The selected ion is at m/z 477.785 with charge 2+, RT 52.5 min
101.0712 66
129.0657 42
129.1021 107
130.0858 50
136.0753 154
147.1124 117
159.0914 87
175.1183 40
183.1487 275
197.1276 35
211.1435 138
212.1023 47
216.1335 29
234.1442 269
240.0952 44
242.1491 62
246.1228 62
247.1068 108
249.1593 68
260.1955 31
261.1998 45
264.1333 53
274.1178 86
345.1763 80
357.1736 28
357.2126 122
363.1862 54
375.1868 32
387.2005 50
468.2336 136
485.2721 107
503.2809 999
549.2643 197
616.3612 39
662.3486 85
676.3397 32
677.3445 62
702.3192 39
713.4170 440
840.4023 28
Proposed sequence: GAIPIPGTTK - very high
Modified residues: none
Formula: C43H75N11O13
Species: Marchantia polymorpha
Order taken from the database: G1-A2, P6-T9
Explained peaks: a2 (101.0712), b2 (129.0657), y1-H2O (129.1021), y1-NH3 (130.0858), y1 (147.1124), int IP-CO (183.1487), int IP (211.1435), b3 (242.1491), int PGTT (357.1736), y7++ (357.2126), y5-H2O (485.2721), y5 (503.2809), y6 (616.3612), y7 (713.4170)

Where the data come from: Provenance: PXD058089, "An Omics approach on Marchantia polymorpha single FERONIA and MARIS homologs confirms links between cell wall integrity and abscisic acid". Species sampled: Marchantia polymorpha. Sample conditions: run type: fraction series; material: thallus with rhizoids; pooled conditions: Tak-1, Tak-2, Mpfer-1, Mpmri-1; extract: strong cation exchange fractionation; fraction: SCX fraction 5. For digestion, trypsin was used. Setup: Q Exactive Plus, HCD.